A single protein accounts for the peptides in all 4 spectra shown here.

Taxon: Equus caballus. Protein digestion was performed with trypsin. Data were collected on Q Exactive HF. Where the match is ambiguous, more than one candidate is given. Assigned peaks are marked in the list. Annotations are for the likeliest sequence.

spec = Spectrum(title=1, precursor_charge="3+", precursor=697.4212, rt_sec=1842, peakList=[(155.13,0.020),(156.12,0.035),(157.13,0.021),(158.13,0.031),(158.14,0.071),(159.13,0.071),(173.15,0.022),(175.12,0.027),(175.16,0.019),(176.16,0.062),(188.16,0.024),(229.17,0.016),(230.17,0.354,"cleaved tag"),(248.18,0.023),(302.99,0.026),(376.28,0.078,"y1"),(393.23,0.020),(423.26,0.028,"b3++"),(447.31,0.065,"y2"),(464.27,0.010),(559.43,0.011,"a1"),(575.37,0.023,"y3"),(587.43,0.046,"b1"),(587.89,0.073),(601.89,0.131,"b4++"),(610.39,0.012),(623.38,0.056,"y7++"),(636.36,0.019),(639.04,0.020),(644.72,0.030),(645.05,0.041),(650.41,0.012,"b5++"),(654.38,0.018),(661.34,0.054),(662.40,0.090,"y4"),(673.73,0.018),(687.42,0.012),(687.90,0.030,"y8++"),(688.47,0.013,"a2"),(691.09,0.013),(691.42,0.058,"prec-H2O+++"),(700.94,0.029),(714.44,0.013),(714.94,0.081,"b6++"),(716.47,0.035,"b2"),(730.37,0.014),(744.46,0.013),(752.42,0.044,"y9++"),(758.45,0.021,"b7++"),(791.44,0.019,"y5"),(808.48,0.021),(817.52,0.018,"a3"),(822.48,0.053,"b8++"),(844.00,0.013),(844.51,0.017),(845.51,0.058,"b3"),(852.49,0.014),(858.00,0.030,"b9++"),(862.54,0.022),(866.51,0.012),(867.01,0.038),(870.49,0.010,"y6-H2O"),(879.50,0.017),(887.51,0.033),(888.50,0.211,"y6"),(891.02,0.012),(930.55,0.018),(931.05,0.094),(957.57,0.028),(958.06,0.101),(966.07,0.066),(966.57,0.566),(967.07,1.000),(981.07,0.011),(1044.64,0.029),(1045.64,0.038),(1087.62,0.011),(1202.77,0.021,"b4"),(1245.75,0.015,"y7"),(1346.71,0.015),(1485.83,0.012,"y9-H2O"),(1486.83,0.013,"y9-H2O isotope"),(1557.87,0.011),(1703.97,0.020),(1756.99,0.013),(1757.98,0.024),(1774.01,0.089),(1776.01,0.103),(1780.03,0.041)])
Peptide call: [TMT6plex]-K[TMT6plex]EEK[TMT6plex]PESQAK[TMT6plex] (prob. 99%)

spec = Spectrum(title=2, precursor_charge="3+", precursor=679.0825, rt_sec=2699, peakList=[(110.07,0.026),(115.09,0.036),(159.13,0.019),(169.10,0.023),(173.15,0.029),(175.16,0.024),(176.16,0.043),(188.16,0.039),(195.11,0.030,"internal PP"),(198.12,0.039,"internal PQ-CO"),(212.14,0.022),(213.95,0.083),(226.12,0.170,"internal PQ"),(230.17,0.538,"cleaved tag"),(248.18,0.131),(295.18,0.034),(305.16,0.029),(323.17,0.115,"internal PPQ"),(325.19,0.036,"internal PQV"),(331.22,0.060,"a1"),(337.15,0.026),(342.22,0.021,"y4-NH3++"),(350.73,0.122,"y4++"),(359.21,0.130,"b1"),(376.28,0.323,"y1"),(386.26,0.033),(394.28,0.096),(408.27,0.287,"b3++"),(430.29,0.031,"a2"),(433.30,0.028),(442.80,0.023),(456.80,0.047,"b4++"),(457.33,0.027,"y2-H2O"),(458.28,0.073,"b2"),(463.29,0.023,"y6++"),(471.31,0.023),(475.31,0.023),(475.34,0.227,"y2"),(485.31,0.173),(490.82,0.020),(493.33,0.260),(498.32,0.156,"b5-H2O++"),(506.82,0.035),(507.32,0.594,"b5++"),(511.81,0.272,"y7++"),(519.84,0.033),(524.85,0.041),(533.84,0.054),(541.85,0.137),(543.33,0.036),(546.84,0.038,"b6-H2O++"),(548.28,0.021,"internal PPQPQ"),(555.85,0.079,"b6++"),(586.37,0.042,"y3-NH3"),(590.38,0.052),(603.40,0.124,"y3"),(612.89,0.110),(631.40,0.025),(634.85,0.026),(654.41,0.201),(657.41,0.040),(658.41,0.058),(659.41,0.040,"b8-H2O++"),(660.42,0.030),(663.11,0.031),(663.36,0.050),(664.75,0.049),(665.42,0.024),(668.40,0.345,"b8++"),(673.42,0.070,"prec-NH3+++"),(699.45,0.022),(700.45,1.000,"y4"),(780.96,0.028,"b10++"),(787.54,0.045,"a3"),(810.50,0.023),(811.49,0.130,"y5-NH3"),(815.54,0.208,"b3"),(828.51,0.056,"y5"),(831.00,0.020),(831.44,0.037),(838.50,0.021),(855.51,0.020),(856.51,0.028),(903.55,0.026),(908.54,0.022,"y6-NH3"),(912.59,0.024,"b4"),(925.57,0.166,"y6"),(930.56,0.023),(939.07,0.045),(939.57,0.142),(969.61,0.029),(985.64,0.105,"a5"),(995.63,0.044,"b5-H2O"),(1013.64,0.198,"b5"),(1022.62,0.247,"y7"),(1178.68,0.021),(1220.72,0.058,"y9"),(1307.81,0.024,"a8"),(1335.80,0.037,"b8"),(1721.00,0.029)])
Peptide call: [TMT6plex]-EVK[TMT6plex]PTPPQPQVK[TMT6plex] (prob. 99%)

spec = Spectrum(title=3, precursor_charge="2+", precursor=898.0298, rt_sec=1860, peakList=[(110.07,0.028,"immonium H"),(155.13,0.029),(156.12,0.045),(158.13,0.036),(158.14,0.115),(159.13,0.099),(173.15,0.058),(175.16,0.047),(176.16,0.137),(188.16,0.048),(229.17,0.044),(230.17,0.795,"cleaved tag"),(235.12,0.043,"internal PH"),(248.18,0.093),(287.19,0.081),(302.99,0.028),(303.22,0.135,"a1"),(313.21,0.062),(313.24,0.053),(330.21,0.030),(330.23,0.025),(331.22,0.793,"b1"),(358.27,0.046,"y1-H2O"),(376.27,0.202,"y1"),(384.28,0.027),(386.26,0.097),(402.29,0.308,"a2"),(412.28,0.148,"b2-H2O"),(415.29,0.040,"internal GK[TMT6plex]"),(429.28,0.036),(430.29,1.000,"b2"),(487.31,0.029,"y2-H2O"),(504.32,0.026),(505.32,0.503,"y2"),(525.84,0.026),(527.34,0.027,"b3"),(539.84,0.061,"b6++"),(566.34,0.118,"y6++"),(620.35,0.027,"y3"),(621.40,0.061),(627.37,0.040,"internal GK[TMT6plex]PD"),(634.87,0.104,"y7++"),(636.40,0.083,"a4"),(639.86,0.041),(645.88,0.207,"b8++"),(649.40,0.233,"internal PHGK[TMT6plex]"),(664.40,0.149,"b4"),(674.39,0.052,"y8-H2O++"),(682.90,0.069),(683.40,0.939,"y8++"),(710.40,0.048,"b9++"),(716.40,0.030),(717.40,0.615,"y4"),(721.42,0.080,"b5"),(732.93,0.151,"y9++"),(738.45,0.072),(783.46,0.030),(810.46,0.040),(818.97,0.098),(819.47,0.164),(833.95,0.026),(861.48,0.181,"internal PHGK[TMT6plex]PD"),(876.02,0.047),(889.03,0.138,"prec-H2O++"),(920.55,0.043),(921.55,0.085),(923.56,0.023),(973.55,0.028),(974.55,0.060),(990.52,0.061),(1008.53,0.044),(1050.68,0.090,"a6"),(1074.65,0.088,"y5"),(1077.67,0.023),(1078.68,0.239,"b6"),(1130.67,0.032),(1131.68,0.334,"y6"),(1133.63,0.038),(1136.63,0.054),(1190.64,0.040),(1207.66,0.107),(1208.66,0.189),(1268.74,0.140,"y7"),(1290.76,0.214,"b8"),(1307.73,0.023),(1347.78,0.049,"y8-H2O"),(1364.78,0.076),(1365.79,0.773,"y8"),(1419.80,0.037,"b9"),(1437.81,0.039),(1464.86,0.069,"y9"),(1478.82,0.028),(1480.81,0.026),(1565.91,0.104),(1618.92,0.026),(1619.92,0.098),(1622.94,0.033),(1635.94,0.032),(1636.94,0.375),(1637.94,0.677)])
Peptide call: [TMT6plex]-TVPHGK[TMT6plex]PDEK[TMT6plex] (prob. 99%)

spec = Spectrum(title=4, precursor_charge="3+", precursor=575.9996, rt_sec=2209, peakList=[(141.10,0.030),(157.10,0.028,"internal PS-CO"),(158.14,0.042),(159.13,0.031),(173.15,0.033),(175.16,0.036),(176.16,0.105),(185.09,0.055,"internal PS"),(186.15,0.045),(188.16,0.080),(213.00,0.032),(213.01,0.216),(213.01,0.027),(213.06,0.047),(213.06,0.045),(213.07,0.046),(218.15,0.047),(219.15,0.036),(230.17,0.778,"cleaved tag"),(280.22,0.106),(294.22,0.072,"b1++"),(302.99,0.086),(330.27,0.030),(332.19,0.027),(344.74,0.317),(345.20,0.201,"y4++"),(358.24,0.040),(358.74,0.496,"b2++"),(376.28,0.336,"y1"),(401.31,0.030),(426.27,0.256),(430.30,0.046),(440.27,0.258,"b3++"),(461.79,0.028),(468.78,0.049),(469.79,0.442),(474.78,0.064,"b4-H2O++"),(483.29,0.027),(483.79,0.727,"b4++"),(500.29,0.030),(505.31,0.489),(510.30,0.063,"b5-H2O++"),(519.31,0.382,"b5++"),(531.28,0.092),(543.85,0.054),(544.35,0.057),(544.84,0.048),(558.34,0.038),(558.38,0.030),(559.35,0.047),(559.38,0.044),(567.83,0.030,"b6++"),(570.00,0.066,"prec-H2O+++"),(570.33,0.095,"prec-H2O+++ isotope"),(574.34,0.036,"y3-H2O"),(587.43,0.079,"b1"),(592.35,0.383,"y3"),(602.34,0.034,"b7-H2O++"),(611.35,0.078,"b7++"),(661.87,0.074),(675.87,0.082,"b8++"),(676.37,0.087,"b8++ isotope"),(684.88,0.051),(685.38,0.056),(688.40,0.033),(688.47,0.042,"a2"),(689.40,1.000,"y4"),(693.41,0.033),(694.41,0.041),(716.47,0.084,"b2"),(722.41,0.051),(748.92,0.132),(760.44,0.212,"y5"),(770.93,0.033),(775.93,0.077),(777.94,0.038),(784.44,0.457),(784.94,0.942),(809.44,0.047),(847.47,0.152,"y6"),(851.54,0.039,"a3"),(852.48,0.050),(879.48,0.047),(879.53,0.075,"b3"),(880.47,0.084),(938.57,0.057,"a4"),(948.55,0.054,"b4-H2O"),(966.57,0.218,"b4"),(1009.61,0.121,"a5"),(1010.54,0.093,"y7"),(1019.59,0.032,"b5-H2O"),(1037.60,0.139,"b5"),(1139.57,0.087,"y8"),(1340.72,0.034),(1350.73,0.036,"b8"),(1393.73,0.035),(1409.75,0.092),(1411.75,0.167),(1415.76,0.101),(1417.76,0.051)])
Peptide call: [TMT6plex]-K[TMT6plex]EYSAPSEK[TMT6plex] (prob. 99%)

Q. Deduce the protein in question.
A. Triadin (TRDN, A0A9L0SGU7).

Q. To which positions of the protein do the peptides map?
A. KEYSAPSEK (408-416), EVKPTPPQPQVK (502-513), KEEKPESQAK (514-523), TVPHGKPDEK (547-556).

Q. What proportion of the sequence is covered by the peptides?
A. 41 of 727 residues covered (6%).